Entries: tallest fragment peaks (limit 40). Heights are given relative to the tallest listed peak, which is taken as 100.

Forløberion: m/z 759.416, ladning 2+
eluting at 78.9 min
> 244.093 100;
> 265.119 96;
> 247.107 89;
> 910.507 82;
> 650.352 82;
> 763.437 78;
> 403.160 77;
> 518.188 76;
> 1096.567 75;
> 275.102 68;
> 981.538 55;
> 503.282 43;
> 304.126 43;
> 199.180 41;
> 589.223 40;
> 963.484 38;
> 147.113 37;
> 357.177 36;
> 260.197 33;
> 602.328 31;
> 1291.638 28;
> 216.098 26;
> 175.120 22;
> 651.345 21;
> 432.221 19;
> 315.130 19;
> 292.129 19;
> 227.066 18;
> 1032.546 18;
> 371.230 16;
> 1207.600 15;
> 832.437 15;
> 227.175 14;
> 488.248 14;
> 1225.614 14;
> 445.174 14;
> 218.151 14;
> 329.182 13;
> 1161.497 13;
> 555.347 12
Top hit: IISQLMAETEALAK 90%
Monoisotopic mass: 1516.8171 Da
Matched intensity: 13%
Bond coverage: 5 of 13
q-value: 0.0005
Fragment assignments:
147.11  y1
199.18  a2
218.15  y2
227.18  b2
555.35  b5
832.44  y8
963.48  y9
1291.64  y12

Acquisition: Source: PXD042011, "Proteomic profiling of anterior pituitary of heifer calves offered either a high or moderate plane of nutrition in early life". Sample origin: Bos taurus. Experimental condition: material: anterior pituitary; time: 21 weeks of age. Proteins were digested with trypsin. Recorded with HCD fragmentation (instrument: Q Exactive HF).